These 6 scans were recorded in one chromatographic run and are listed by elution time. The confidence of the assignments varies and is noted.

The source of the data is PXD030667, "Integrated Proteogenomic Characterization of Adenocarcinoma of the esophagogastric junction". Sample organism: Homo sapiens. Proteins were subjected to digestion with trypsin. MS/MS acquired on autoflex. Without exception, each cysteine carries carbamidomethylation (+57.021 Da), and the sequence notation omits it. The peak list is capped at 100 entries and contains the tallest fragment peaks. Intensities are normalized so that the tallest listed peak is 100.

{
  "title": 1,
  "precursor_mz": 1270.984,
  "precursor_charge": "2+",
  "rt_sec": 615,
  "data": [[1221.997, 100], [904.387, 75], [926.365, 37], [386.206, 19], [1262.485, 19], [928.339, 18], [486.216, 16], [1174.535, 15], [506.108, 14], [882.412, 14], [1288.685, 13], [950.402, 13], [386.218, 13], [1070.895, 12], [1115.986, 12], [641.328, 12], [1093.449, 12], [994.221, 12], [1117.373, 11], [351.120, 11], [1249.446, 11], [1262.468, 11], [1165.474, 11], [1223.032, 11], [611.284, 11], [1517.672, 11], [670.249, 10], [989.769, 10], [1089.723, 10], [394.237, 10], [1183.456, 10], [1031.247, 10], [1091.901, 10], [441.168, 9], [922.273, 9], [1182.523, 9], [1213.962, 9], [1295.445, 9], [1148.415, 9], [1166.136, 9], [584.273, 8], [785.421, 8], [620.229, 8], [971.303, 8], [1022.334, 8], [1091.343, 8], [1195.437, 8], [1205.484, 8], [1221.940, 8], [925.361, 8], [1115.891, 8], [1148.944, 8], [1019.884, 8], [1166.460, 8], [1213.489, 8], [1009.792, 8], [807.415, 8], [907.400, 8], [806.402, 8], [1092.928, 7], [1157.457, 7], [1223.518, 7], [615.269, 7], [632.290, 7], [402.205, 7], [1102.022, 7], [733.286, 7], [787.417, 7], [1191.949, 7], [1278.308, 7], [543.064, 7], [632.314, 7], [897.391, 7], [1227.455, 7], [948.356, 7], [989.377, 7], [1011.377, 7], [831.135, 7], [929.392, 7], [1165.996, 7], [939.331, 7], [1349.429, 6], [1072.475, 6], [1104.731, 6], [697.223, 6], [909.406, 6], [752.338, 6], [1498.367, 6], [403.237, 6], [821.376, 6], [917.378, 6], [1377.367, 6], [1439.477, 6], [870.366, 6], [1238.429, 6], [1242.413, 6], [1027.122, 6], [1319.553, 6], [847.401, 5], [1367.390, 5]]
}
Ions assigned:
- 403.24: y3 +QQK
- 787.42: y6 +QQQ
- 1174.54: y9 +EEE
- 1148.42: y18²⁺
- 1191.95: y19²⁺ +S
- 1227.46: y20²⁺ +A
- 632.29: b7
- 928.34: b9 +T(+79.97)D
- 386.21: y3-NH3
- 1183.46: y19-NH3²⁺
- 615.27: b7-NH3
- 1011.38: b10-H3PO4
- 1091.34: b10-H2O
- 1349.43: b12-H2O
- 1148.94: b20-H3PO4²⁺
- 1222.00: precursor-H3PO4²⁺
- 1262.47: precursor-NH3²⁺
Best candidate: SASNGSKT(+79.97)DT(+79.97)EEEEEQQQQQK
Match confidence: about even
Alternatives: SASNGS(+79.97)KTDT(+79.97)EEEEEQQQQQK (less likely); SAS(+79.97)NGSKTDT(+79.97)EEEEEQQQQQK (less likely); S(+79.97)ASNGSKTDT(+79.97)EEEEEQQQQQK (less likely)
The site of the modification is ambiguous.
Neutral mass: 2539.953 Da

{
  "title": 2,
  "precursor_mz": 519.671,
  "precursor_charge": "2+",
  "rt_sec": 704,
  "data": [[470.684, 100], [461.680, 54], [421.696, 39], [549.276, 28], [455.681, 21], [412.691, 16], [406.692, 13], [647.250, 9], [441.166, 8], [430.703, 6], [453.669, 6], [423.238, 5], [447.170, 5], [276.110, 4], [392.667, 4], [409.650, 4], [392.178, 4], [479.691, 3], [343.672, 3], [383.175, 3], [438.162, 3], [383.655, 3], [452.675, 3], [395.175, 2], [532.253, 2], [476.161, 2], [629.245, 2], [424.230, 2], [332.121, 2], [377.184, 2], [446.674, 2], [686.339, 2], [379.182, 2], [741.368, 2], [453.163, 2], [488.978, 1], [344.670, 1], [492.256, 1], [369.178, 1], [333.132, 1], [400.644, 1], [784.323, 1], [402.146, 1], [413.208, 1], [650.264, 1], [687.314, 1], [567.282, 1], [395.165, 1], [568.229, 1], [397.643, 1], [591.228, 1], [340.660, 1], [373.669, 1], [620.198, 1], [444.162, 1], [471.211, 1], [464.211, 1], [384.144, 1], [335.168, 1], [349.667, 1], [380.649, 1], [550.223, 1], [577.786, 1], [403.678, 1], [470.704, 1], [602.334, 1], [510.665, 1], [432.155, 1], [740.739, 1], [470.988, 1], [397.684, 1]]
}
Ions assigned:
- 423.24: y3 +FTR
- 647.25: y5 +GS(+79.97)
- 784.32: y6 +H
- 392.67: y6²⁺
- 476.16: y7²⁺ +S(+79.97)
- 492.26: y4-H3PO4
- 549.28: y5-H3PO4
- 629.25: y5-H2O
- 686.34: y6-H3PO4
- 343.67: y6-H3PO4²⁺
- 383.66: y6-H2O²⁺
- 384.14: y6-NH3²⁺
- 470.68: precursor-H3PO4²⁺
- 510.67: precursor-H2O²⁺
Best candidate: SS(+79.97)HGS(+79.97)FTR
Match confidence: about even
Alternatives: S(+79.97)SHGS(+79.97)FTR (less likely)
The site of the modification is ambiguous.
Neutral mass: 1037.327 Da

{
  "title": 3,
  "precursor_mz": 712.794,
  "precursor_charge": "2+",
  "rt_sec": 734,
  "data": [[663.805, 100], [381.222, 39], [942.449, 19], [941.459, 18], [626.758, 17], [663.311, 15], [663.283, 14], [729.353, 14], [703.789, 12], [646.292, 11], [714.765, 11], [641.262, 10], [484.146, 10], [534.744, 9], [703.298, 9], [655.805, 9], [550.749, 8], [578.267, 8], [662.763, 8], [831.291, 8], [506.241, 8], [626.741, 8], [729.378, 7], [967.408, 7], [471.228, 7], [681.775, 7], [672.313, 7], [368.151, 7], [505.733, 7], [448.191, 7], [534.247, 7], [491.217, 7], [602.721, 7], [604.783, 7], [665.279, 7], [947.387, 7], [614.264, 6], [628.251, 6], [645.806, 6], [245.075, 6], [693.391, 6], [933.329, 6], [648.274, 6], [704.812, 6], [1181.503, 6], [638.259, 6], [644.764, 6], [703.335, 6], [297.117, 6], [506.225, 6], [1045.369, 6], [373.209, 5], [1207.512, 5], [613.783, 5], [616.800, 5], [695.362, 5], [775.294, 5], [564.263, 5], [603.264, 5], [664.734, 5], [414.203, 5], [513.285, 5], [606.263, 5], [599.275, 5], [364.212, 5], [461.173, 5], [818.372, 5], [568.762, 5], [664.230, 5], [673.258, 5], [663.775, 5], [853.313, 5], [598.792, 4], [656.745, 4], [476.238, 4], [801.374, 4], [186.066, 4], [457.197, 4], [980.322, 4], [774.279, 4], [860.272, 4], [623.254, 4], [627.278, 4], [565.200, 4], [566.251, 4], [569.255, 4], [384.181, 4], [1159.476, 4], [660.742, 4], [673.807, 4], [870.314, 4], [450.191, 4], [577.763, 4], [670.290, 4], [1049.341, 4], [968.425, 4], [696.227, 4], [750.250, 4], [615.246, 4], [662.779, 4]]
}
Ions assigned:
- 381.22: y3 +PHK
- 729.38: y6 +YGQ
- 941.46: y8 +PD
- 471.23: y8²⁺
- 626.76: y11²⁺ +SGS(+79.97)
- 484.15: b5
- 696.23: b7 +PD
- 505.73: y9-H3PO4²⁺
- 534.25: y10-H3PO4²⁺
- 577.76: y11-H3PO4²⁺
- 663.81: precursor-H3PO4²⁺
- 703.79: precursor-H2O²⁺
Best candidate: TASGS(+79.97)PDYGQPHK
Match confidence: highly likely
Calculated mass: 1423.5769 Da; Bond coverage: 4 of 12; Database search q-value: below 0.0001; Neutral mass: 1423.573 Da; Residues the ladder does not order: T1-A2, S3-S5, P6-D7, Y8-Q10, P11-K13

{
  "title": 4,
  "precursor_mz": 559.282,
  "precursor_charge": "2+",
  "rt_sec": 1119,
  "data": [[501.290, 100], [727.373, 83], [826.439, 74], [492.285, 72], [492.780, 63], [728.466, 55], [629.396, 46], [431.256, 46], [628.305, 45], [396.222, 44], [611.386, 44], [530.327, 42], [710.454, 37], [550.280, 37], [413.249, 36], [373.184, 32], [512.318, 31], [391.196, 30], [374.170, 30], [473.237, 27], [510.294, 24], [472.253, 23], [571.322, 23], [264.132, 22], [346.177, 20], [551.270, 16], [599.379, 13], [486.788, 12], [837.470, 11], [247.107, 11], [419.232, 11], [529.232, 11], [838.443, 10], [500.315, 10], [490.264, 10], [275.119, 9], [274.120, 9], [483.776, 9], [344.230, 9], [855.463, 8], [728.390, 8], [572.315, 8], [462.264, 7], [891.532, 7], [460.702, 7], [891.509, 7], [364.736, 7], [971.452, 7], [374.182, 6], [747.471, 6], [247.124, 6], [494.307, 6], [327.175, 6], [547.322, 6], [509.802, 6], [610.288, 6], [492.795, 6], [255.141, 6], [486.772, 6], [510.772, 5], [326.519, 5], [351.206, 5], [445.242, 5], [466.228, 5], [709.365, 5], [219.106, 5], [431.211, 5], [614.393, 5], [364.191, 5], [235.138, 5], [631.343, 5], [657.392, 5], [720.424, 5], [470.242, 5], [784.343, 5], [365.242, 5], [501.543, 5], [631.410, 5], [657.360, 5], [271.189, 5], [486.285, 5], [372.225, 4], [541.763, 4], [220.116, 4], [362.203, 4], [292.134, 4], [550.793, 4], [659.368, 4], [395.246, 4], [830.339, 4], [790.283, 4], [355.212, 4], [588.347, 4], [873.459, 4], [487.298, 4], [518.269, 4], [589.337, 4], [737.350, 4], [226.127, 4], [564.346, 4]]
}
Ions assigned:
- 529.23: y4
- 628.31: y5 +V
- 727.37: y6 +V
- 364.19: y6²⁺
- 826.44: y7 +V
- 391.20: b3 +QYV
- 490.26: b4 +V
- 589.34: b5 +V
- 971.45: b8 +SS(+79.97)K
- 344.23: y3-H3PO4
- 431.26: y4-H3PO4
- 530.33: y5-H3PO4
- 610.29: y5-H2O
- 629.40: y6-H3PO4
- 709.37: y6-H2O
- 728.47: y7-H3PO4
- 364.74: y7-H3PO4²⁺
- 891.53: y8-H3PO4
- 274.12: b2-H2O
- 373.18: b3-H2O
- 374.17: b3-NH3
- 472.25: b4-H2O
- 473.24: b4-NH3
- 571.32: b5-H2O
- 264.13: a2
- 510.29: precursor-H3PO4²⁺
- 550.28: precursor-H2O²⁺
- 362.20: YVV internal
Best candidate: QYVVVSS(+79.97)KK
Match confidence: highly likely
Alternatives: QYVVVS(+79.97)SKK (less likely)
The site of the modification is ambiguous.
Calculated mass: 1116.5580 Da; Bond coverage: 5 of 8; Neutral mass: 1116.549 Da; Residues the ladder does not order: Q1-Y2, S6-K8

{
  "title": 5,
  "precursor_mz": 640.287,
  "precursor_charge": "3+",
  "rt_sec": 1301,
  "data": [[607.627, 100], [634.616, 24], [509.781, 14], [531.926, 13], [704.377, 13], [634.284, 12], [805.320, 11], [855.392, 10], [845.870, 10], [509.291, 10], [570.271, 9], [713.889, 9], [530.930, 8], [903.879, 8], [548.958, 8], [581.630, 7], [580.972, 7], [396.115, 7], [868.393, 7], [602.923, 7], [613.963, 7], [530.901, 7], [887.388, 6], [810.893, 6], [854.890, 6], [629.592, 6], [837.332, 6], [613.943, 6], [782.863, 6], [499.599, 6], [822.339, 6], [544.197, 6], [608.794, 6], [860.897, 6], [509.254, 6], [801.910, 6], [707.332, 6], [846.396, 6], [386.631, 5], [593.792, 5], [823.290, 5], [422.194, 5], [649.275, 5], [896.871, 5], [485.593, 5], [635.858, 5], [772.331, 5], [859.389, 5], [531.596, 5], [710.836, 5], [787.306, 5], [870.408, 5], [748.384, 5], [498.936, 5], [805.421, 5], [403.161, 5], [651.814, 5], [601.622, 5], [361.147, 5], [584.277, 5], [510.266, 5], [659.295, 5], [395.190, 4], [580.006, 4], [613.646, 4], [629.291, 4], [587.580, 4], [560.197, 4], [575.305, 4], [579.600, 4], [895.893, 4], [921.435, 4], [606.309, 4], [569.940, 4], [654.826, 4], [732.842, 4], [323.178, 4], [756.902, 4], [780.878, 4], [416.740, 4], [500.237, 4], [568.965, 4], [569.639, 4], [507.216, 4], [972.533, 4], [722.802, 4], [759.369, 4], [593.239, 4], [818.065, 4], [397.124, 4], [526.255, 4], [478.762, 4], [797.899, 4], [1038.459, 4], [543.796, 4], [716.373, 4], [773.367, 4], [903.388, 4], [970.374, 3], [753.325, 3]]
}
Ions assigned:
- 704.38: y6
- 416.74: y7²⁺ +K
- 845.87: y14²⁺
- 903.39: y15²⁺ +D
- 396.12: b3 +LDS(+79.97)
- 544.20: b9²⁺
- 395.19: b4-H3PO4
- 805.32: b7-H3PO4
- 403.16: b7-H3PO4²⁺
- 608.79: b11-H3PO4²⁺
- 773.37: b14-H3PO4²⁺
- 607.63: precursor-H3PO4³⁺
- 634.28: precursor-H2O³⁺
- 634.62: precursor-NH3³⁺
Best candidate: LDS(+79.97)PSRS(+79.97)PSKVEVTEK
Match confidence: more likely than not
Alternatives: LDS(+79.97)PS(+79.97)RSPSKVEVTEK (less likely); LDS(+79.97)PSRSPS(+79.97)KVEVTEK (less likely); LDSPS(+79.97)RS(+79.97)PSKVEVTEK (less likely)
The site of the modification is ambiguous.
Neutral mass: 1917.839 Da

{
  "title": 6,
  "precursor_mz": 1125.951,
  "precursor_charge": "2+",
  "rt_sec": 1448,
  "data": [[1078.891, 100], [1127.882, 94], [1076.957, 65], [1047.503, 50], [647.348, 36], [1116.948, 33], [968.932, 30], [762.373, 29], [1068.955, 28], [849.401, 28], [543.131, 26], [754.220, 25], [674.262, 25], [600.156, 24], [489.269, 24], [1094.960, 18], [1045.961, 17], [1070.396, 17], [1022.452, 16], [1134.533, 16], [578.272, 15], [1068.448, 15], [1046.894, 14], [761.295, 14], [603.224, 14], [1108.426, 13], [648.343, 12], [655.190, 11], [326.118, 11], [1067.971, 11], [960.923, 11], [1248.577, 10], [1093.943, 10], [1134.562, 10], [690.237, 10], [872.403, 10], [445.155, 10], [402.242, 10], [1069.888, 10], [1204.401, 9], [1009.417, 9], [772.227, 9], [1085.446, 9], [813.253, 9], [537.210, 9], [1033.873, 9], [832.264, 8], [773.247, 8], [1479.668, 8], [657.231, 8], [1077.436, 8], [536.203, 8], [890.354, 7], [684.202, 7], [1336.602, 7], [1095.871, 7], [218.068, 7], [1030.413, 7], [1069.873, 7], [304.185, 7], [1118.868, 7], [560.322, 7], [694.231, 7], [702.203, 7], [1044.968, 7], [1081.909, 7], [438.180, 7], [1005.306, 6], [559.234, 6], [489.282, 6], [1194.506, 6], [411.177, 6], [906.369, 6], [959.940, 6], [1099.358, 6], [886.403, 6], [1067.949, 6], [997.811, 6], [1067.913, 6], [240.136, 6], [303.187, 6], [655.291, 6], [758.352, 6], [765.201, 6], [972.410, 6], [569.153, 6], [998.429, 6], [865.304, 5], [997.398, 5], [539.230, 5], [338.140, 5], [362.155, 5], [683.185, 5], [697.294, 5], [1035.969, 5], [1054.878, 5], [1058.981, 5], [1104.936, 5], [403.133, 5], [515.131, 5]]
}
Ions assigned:
- 402.24: y3 +VQR
- 489.28: y4 +S
- 560.32: y5 +A
- 647.35: y6 +S
- 762.37: y7 +D
- 849.40: y8 +S
- 1047.50: y10 +PT
- 1134.53: y11 +S
- 1248.58: y12 +N
- 1479.67: y15 +SGS
- 968.93: y20²⁺
- 543.13: b4
- 600.16: b5 +G
- 772.23: b7 +TA
- 1204.40: b12
- 959.94: y20-H2O²⁺
- 445.16: b4-H3PO4
- 603.22: b6-H3PO4
- 683.19: b6-H2O
- 674.26: b7-H3PO4
- 754.22: b7-H2O
- 761.30: b8-H3PO4
- 1099.36: b11-H2O
- 1076.96: precursor-H3PO4²⁺
- 1116.95: precursor-H2O²⁺
- 559.23: PTSDSA internal
Best candidate: M(+15.99)S(+79.97)PMGTASGSNSPTSDSASVQR
Match confidence: more likely than not
Alternatives: MS(+79.97)PM(+15.99)GTASGSNSPTSDSASVQR (less likely)
The site of the modification is ambiguous.
Neutral mass: 2249.887 Da